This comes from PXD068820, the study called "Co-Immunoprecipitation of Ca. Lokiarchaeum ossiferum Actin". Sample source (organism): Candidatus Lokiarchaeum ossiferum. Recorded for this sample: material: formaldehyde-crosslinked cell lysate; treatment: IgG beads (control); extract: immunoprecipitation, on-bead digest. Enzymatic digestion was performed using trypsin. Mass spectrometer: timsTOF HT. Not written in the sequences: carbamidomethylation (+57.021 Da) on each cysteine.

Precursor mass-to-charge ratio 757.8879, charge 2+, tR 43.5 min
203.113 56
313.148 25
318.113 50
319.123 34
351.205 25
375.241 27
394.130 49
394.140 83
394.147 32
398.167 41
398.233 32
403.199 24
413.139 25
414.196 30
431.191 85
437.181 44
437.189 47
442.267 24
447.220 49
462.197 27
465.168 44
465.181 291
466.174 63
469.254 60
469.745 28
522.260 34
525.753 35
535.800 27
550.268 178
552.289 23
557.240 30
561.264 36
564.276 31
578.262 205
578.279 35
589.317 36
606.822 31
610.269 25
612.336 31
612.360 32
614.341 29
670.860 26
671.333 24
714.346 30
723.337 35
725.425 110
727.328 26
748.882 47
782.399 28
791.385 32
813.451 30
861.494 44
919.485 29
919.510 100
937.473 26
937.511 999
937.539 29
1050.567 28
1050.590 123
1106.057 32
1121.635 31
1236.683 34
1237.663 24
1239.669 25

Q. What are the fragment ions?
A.
m/z 318.113: MDA internal
m/z 394.140: b3
m/z 431.191: MDAI internal
m/z 437.181: a4
m/z 465.181: b4
m/z 469.254: y8++
m/z 550.268: a5
m/z 564.276: PDLHT internal
m/z 578.262: b5
m/z 612.336: y5
m/z 725.425: y6
m/z 748.882: precursor-H2O++
m/z 919.510: y8-H2O
m/z 937.511: y8
m/z 1050.590: y9
m/z 1121.635: y10
m/z 1236.683: y11

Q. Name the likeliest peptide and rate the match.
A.
1. FMDAIPDLHTQVK (confidence 99%)

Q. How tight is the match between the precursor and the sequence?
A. Calculation gives m/z 757.8872, hence an error of +0.9 ppm.

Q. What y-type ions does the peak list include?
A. y5, y6, y8, y9, y10 and y11.